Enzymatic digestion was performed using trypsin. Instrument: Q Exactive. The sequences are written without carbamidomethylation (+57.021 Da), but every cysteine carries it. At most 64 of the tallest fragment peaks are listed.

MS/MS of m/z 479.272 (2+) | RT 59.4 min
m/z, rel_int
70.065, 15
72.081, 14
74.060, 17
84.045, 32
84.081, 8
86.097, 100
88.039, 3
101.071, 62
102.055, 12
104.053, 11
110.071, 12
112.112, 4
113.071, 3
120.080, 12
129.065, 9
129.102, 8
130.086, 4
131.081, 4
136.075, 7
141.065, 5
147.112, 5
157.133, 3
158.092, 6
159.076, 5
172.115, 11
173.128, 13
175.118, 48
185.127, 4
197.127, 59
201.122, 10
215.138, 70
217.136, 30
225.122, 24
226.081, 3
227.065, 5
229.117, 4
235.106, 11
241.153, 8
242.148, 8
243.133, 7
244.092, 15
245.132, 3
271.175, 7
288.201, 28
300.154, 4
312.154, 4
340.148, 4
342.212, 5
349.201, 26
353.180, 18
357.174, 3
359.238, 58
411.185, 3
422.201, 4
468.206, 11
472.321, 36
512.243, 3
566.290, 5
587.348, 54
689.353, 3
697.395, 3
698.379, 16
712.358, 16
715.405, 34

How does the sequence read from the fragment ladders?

The precursor's neutral mass is 956.529 Da, given m/z 479.272 and charge 2+.

We read the y series from the C-terminus, starting from water plus a proton (19.018):
y1 175.118: +156.100 = R
y2 288.201: +113.083 = L/I
y3 359.238: +71.037 = A
y4 472.321: +113.083 = L/I
y5 587.348: +115.027 = D
y6 715.405: +128.057 = Q
End of the y ladder to MH+: 242.13 = a mass that would fit E + L/I, or K + N

Reading, N- to C-terminus: (242.13 Da)QDLALR (unresolved stretches are given as masses). L is written for L/I.

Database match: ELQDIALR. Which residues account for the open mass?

242.13 = EL (calculated 242.127)
Peptide mass: 956.529 Da (calculated).

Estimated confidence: almost certain, 99%
Peaks accounted for:
| m/z | ion |
|---|---|
| 175.118 | y(1) |
| 288.201 | y(2) |
| 359.238 | y(3) |
| 472.321 | y(4) |
| 587.348 | y(5) |
| 715.405 | y(6) |
| 243.133 | b(2) |
| 158.092 | y(1)-NH3 |
| 271.175 | y(2)-NH3 |
| 342.212 | y(3)-NH3 |
| 697.395 | y(6)-H2O |
| 698.379 | y(6)-NH3 |
| 349.201 | y(6)-H2O²⁺ |
| 225.122 | b(2)-H2O |
| 353.180 | b(3)-H2O |
| 468.206 | b(4)-H2O |
| 102.055 | a(1) |
| 215.138 | a(2) |
| 157.133 | IA-CO internal |
| 185.127 | IA internal |
| 201.122 | DI-CO internal |
| 229.117 | DI internal |
| 242.148 | LQ internal |
| 244.092 | QD internal |
| 300.154 | DIA internal |
| 357.174 | LQD internal |
| 84.045 | immonium E-H2O |
| 86.097 | immonium L/I |
| 88.039 | immonium D |
| 101.071 | immonium Q |